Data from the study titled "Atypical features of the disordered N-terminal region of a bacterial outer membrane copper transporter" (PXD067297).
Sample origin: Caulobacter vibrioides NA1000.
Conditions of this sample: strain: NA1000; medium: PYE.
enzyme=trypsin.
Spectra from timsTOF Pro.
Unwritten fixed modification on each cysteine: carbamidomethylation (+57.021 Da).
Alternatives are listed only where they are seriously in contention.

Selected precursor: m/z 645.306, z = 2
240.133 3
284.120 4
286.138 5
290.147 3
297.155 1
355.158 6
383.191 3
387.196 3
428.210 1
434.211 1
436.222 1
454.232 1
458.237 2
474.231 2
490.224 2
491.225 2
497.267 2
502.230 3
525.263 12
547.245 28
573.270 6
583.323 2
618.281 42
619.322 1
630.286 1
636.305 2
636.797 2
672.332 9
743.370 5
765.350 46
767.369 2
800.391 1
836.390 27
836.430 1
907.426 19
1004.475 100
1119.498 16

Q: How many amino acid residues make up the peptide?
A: 13 amino acid residues.

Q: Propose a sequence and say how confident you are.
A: GLDPAAFAGAEDR [confident, 99%]

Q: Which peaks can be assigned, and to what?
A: 240.133 is internal PAA, 284.120 is internal DPA, 286.138 is b3, 290.147 is y2, 355.158 is internal DPAA, 383.191 is b4, 436.222 is b5-H2O, 454.232 is b5, 458.237 is internal PAAFA, 490.224 is y4, 497.267 is a6, 525.263 is b6, 547.245 is y5, 618.281 is y6, 636.305 is precursor-H2O++, 636.797 is precursor-NH3++, 672.332 is b7, 743.370 is b8, 765.350 is y7, 800.391 is b9, 836.390 is y8, 907.426 is y9, 1004.475 is y10, 1119.498 is y11

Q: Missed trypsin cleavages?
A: Count: 0.

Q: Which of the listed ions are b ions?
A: b3, b4, b5, b6, b7, b8 and b9.